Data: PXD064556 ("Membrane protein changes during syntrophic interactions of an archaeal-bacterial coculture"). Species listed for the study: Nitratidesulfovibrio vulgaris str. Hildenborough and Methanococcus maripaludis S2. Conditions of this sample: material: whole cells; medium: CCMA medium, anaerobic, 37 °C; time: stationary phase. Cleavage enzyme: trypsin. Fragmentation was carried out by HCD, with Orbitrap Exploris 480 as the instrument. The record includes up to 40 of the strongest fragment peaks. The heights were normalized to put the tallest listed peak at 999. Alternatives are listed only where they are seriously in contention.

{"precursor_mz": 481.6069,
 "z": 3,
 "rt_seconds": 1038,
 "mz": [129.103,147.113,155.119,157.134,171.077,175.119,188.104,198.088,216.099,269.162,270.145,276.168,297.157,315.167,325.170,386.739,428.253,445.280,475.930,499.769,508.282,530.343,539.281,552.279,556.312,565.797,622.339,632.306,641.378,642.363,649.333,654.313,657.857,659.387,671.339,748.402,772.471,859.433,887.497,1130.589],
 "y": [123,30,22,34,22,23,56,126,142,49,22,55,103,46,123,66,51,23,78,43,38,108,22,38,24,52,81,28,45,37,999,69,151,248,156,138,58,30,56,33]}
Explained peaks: 147.113 is y1, 530.343 is y4, 659.387 is y5, 772.471 is y6, 386.739 is y6++, 887.497 is y7, 508.282 is y8++, 1130.589 is y9, 565.797 is y9++, 622.339 is y10++, 657.857 is y11++, 428.253 is b4, 556.312 is b5, 671.339 is b6, 129.103 is y1-H2O, 641.378 is y5-H2O, 642.363 is y5-NH3, 499.769 is y8-NH3++, 539.281 is b5-NH3, 270.145 is b5-NH3++, 654.313 is b6-NH3, 475.930 is parent-NH3+++
Proposed peptide: KALDQDIENRLK
Certainty: confident
Chemical formula: C61H107N19O21; Error: +6.9 ppm; Protein match: ATP synthase subunit alpha (atpA, Q72E02); Position in protein: 479-490; Organism: Nitratidesulfovibrio vulgaris; Measured neutral mass: 1441.799 Da; Order taken from the database: N9-L11